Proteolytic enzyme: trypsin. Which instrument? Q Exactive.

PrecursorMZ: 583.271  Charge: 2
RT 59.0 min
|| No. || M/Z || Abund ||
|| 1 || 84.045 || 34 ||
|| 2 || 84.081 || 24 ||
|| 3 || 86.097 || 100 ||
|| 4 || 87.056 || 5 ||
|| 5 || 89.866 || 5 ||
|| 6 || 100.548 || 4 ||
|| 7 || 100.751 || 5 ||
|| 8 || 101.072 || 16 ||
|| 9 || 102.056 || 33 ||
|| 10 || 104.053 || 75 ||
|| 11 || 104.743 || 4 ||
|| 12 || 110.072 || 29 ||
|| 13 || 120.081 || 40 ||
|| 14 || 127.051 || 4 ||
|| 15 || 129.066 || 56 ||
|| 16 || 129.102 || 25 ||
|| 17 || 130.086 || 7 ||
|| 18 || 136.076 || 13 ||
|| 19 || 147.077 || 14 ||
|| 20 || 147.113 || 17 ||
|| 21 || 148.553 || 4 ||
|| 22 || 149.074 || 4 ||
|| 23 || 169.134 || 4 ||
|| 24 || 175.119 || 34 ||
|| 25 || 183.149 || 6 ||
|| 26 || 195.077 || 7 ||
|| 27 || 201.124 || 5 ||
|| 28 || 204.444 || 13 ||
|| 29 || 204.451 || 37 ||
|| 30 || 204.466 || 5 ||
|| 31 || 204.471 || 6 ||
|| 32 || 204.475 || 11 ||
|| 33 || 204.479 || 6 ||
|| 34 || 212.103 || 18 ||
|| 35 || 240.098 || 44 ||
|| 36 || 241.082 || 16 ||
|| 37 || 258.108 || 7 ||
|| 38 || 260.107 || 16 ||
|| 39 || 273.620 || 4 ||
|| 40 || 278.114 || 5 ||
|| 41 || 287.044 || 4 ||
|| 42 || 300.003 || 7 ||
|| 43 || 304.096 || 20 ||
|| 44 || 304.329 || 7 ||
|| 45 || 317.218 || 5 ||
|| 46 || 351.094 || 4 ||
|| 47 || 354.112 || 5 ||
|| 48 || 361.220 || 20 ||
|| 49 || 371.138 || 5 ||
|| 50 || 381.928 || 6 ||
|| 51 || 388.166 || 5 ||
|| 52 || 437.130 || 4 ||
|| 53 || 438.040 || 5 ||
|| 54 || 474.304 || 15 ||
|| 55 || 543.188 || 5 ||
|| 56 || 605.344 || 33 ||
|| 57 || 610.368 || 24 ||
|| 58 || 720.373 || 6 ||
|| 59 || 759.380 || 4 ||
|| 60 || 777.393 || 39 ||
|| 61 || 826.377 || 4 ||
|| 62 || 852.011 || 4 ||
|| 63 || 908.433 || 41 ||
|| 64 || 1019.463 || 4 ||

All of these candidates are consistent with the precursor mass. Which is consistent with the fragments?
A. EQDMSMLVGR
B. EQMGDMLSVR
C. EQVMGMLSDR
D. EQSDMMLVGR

EQMGDMLSVR, listed as B. b and y ions with a match: 3 for A, 8 for B, 3 for C and 3 for D.

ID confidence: firm, 99%
Ion assignments: {"175.119": "y1+", "361.220": "y3+", "474.304": "y4+", "605.344": "y5+", "720.373": "y6+", "777.393": "y7+", "908.433": "y8+", "258.108": "b2+", "759.380": "y7-H2O+", "1019.463": "y9-NH3+", "240.098": "b2-H2O+", "241.082": "b2-NH3+", "371.138": "b3-H2O+", "543.188": "b5-H2O+", "102.056": "a1+", "201.124": "internal-LS", "260.107": "internal-QM", "304.096": "internal-MGD", "84.045": "Imm-E-H2O", "86.097": "Imm-L/I", "101.072": "Imm-Q", "104.053": "Imm-M"}